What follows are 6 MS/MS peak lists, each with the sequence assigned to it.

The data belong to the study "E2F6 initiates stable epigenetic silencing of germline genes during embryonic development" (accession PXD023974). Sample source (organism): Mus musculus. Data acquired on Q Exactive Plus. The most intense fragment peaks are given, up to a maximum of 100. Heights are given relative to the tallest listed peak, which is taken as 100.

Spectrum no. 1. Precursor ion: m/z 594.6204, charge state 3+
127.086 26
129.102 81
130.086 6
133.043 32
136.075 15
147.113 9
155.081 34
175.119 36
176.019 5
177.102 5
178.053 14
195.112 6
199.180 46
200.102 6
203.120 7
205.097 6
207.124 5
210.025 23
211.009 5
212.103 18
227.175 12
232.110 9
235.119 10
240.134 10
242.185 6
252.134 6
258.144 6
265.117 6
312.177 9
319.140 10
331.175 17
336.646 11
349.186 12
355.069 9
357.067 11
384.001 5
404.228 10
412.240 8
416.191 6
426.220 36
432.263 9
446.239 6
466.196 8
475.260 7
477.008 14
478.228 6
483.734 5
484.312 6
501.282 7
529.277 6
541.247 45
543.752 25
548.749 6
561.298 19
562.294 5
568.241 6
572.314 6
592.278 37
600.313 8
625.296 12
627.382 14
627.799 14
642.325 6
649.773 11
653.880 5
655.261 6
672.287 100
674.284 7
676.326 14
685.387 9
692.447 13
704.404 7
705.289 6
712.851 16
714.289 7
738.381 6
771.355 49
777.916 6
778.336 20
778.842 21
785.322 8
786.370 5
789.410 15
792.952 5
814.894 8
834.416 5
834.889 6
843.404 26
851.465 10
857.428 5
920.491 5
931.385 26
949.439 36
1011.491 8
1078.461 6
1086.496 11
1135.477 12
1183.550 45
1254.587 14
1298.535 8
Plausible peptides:
#1 LLKEYGFC[+57.0215]VMDNHR, confident
Residues whose order the peaks leave open: none
Interpreted peaks:
- 133.043: immonium C(cam)
- 136.075: immonium Y
- 175.119: y1+
- 199.180: a2+
- 227.175: b2+
- 312.177: y2+
- 336.646: y5++
- 426.220: y3+
- 466.196: y7++
- 478.228: internal KEYG
- 484.312: b4+
- 541.247: y4+
- 568.241: y9++
- 649.773: y10++
- 655.261: y5-NH3+
- 672.287: y5+
- 705.289: y11-H2O++
- 714.289: y11++
- 771.355: y6+
- 778.336: y12++
- 778.842: y12++ M+1
- 834.889: y13++
- 851.465: b7+
- 931.385: y7+
- 1011.491: b8+
- 1078.461: y8+
- 1135.477: y9+
- 1298.535: y10+

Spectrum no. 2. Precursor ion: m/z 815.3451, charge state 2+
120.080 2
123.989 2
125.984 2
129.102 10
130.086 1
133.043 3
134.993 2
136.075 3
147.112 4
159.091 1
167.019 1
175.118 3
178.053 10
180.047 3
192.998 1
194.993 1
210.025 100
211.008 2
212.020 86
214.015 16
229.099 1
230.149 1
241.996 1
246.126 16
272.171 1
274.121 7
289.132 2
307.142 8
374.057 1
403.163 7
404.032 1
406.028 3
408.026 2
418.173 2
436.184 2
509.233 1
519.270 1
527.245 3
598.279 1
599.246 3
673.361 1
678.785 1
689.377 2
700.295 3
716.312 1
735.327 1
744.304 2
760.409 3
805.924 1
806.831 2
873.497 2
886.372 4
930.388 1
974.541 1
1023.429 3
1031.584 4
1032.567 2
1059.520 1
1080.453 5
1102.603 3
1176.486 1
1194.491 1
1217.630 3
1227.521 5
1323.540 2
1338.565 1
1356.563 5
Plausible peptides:
#1 C[+57.0215]LEFGHWTYEC[+57.0215]K, confident
Residues whose order the peaks leave open: none
Interpreted peaks:
- 120.080: immonium F
- 129.102: y1-H2O+
- 130.086: y1-NH3+
- 133.043: a1+
- 136.075: immonium Y
- 147.112: y1+
- 159.091: immonium W
- 246.126: a2+
- 274.121: b2+
- 289.132: y2-H2O+
- 307.142: y2+
- 403.163: b3+
- 418.173: y3-H2O+
- 436.184: y3+
- 599.246: y4+
- 678.785: y10++
- 700.295: y5+
- 716.312: a6+
- 735.327: y11++
- 744.304: b6+
- 806.831: precursor-NH3++
- 886.372: y6+
- 930.388: b7+
- 1023.429: y7+
- 1080.453: y8+
- 1176.486: b9-H2O+
- 1194.491: b9+
- 1227.521: y9+
- 1323.540: b10+
- 1356.563: y10+

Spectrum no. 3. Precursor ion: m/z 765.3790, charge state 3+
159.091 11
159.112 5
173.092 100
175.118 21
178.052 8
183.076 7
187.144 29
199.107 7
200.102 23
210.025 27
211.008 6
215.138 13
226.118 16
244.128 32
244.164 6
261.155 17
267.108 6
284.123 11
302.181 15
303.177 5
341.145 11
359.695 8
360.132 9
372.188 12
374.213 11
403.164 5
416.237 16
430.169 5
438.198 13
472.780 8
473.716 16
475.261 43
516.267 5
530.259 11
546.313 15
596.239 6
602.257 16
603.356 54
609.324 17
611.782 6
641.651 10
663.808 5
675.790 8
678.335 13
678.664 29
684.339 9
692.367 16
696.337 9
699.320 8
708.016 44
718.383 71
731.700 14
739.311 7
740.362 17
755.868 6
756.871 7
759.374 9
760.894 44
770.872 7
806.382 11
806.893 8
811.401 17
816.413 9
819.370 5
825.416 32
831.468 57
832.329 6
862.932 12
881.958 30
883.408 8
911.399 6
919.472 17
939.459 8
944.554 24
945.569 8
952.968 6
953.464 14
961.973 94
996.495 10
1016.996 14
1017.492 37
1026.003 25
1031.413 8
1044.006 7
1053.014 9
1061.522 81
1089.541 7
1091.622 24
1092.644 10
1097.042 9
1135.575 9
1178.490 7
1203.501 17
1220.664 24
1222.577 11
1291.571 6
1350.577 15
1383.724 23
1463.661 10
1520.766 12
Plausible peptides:
#1 TAAQC[+57.0215]LEHYEFLLDKTAQR, confident
Residues whose order the peaks leave open: none
Interpreted peaks:
- 173.092: b2+
- 175.118: y1+
- 200.102: internal AQ
- 226.118: b3-H2O+
- 244.128: b3+
- 261.155: internal FL
- 267.108: internal EH
- 302.181: y5++
- 303.177: y2+
- 359.695: y6++
- 360.132: internal AQC[+57.0215]
- 372.188: b4+
- 374.213: y3+
- 403.164: internal C[+57.0215]LE
- 416.237: y7++
- 430.169: internal EHY
- 472.780: y8++
- 475.261: y4+
- 546.313: y9++
- 602.257: b10++
- 603.356: y5+
- 675.790: b11++
- 684.339: y16+++
- 692.367: y11++
- 708.016: y17+++
- 718.383: y6+
- 731.700: y18+++
- 759.374: precursor-H2O+++
- 760.894: y12++
- 816.413: y13-H2O++
- 825.416: y13++
- 831.468: y7+
- 881.958: y14++
- 883.408: a8+
- 911.399: b8+
- 944.554: y8+
- 945.569: y8+ M+1
- 952.968: y15-H2O++
- 953.464: y15-NH3++
- 961.973: y15++
- 1016.996: y16-H2O++
- 1017.492: y16-NH3++
- 1026.003: y16++
- 1053.014: y17-NH3++
- 1061.522: y17++
- 1091.622: y9+
- 1097.042: y18++
- 1203.501: b10+
- 1220.664: y10+
- 1350.577: b11+
- 1383.724: y11+
- 1463.661: b12+

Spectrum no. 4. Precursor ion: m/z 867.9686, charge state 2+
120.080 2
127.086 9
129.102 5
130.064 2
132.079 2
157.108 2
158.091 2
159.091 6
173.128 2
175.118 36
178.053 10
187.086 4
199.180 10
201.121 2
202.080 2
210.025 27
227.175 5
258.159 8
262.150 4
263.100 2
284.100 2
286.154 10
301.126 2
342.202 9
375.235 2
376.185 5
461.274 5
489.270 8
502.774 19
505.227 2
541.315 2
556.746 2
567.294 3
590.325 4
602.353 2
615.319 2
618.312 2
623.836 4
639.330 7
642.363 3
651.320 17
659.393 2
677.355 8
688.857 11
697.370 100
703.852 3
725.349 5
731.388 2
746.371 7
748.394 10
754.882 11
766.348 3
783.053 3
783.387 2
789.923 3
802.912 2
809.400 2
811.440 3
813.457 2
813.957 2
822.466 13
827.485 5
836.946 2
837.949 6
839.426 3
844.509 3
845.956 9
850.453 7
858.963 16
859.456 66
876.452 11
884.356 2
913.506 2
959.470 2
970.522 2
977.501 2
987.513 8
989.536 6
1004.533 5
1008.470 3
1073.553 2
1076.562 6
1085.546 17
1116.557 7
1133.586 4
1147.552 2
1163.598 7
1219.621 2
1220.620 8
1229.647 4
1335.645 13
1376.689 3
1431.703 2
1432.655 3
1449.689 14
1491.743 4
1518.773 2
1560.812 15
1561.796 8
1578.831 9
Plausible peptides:
#1 LIDFLEC[+57.0215]GKTNLRR, confident
Residues whose order the peaks leave open: G8-K9, T10-R13
Interpreted peaks:
- 120.080: immonium F
- 157.108: y1-H2O+
- 158.091: y1-NH3+
- 175.118: y1+
- 199.180: a2+
- 227.175: b2+
- 263.100: internal DF
- 342.202: b3+
- 376.185: internal IDF
- 461.274: a4+
- 489.270: b4+
- 502.774: y8++
- 505.227: internal DFLE
- 541.315: y4-NH3+
- 567.294: y9++
- 602.353: b5+
- 615.319: y10-NH3++
- 623.836: y10++
- 642.363: y5-NH3+
- 659.393: y5+
- 688.857: y11-NH3++
- 697.370: y11++
- 746.371: y12-NH3++
- 754.882: y12++
- 802.912: y13-NH3++
- 827.485: y7-NH3+
- 844.509: y7+
- 858.963: precursor-H2O++
- 859.456: precursor-NH3++
- 987.513: y8-NH3+
- 1004.533: y8+
- 1116.557: y9-NH3+
- 1133.586: y9+
- 1229.647: y10-NH3+
- 1491.743: y12-NH3+
- 1560.812: b13+
- 1561.796: b13+ M+1

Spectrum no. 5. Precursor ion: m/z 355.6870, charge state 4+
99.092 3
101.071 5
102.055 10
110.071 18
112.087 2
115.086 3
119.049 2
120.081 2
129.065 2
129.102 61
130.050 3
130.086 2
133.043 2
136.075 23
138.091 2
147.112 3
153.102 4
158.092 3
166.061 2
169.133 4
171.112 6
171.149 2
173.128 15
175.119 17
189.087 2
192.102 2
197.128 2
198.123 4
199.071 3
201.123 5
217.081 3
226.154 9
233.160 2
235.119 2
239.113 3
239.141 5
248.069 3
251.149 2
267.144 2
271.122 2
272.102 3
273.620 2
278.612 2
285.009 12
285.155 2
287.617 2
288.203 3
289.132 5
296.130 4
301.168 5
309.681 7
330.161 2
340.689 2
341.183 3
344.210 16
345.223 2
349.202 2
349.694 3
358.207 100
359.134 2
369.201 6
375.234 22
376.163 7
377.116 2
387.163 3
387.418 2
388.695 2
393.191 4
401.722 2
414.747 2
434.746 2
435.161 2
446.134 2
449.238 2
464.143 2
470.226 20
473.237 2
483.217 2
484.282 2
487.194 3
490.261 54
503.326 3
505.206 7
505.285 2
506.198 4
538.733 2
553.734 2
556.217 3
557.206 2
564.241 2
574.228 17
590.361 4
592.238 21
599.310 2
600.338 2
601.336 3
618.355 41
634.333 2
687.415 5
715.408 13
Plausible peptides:
#1 KC[+57.0215]SESIPKDSLR, confident
Residues whose order the peaks leave open: K1-C2
Interpreted peaks:
- 102.055: immonium E
- 112.087: immonium R-NH3
- 133.043: immonium C(cam)
- 158.092: y1-NH3+
- 173.128: internal SI-CO
- 175.119: y1+
- 189.087: internal SE-CO
- 199.071: internal SE-H2O
- 201.123: internal SI
- 217.081: internal SE
- 226.154: internal PK
- 239.141: y6+++
- 248.069: internal C[+57.0215]S
- 271.122: b2-H2O+
- 272.102: b2-NH3+
- 287.617: b5-H2O++
- 288.203: y2+
- 289.132: b2+
- 301.168: y5-NH3++
- 309.681: y5++
- 330.161: internal ESI
- 341.183: internal PKD
- 349.202: y6-H2O++
- 349.694: y6-NH3++
- 358.207: y6++
- 359.134: b3-NH3+
- 375.234: y3+
- 376.163: b3+
- 377.116: internal C[+57.0215]SE
- 414.747: y7++
- 464.143: internal C[+57.0215]SES
- 473.237: y4-NH3+
- 487.194: b4-H2O+
- 490.261: y4+
- 505.206: b4+
- 564.241: a5+
- 574.228: b5-H2O+
- 592.238: b5+
- 618.355: y5+
- 715.408: y6+

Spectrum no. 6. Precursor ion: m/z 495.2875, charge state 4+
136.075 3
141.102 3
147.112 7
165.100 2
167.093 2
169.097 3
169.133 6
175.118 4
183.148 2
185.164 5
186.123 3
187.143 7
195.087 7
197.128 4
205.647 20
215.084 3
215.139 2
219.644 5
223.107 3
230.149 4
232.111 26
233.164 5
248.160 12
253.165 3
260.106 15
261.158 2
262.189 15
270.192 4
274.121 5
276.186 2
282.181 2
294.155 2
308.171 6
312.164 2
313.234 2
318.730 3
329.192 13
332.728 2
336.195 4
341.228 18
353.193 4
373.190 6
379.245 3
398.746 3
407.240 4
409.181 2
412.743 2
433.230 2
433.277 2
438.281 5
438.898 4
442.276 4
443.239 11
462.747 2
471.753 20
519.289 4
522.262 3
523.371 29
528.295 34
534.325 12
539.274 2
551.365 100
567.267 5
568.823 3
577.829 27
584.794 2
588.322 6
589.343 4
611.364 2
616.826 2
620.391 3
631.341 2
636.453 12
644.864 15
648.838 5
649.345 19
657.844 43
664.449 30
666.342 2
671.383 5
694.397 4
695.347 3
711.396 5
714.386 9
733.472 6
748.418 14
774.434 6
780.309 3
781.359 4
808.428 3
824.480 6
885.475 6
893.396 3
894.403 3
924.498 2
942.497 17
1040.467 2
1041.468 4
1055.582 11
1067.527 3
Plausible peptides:
#1 LRAPIIC[+57.0215]VLGHVDTGKTK, confident
Residues whose order the peaks leave open: L1-R2, G15-K16
Interpreted peaks:
- 141.102: internal AP-CO
- 147.112: y1+
- 167.093: internal GH-CO
- 169.097: internal AP
- 186.123: internal GK
- 195.087: internal GH
- 219.644: b4++
- 230.149: y2-H2O+
- 232.111: internal C[+57.0215]V-CO
- 248.160: y2+
- 253.165: b2-NH3+
- 260.106: internal C[+57.0215]V
- 270.192: b2+
- 274.121: internal IC[+57.0215]
- 276.186: b5++
- 282.181: internal API
- 294.155: internal GHV
- 308.171: internal LGH
- 313.234: a3+
- 332.728: b6++
- 341.228: b3+
- 373.190: internal IC[+57.0215]V
- 407.240: internal VLGH
- 409.181: internal GHVD
- 412.743: b7++
- 433.277: y4+
- 438.281: b4+
- 438.898: y12+++
- 443.239: y8++
- 462.747: y9-H2O++
- 471.753: y9++
- 519.289: y10-H2O++
- 523.371: a5+
- 528.295: y10++
- 534.325: y5+
- 551.365: b5+
- 568.823: y11-H2O++
- 577.829: y11++
- 631.341: y6-H2O+
- 636.453: a6+
- 648.838: y12-H2O++
- 649.345: y6+
- 657.844: y12++
- 664.449: b6+
- 714.386: y13++
- 748.418: y7+
- 824.480: b7+
- 885.475: y8+
- 942.497: y9+
- 1055.582: y10+